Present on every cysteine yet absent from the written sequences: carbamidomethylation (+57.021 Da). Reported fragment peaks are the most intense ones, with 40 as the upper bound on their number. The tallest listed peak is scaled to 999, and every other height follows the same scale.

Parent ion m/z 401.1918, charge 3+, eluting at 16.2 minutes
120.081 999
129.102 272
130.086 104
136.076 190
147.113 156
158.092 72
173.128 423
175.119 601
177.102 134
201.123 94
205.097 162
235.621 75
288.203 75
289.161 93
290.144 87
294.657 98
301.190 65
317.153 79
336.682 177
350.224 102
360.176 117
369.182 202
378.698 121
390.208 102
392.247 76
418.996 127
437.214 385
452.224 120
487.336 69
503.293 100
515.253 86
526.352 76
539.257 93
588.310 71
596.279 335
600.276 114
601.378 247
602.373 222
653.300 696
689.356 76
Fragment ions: {"120.08": "imm(F)", "136.08": "imm(Y)", "158.09": "y_1-NH3", "175.12": "y_1", "290.14": "y_2", "437.21": "y_3", "515.25": "b_4", "600.28": "y_4"}
Proposed peptide: RKDDSYFDR
Estimated probability: 99%
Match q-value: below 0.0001
Species: Homo sapiens
Observed mass: 1200.554 Da
Residues the ladder does not order: R1-D4

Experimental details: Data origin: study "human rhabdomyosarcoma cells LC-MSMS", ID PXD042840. The specimen is from Homo sapiens. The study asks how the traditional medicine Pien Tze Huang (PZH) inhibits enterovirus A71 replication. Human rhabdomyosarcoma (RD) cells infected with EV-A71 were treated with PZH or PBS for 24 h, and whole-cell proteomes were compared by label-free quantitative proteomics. Sample conditions: strain: RD cell line; EV-A71 strain H; material: cells; medium: DMEM with 2% FBS; treatment: EV-A71 infection + vehicle (PBS); dose: MOI 0.01; time: 24 h. The digesting enzyme was trypsin. The instrument was Q Exactive HF, and the fragmentation method was HCD.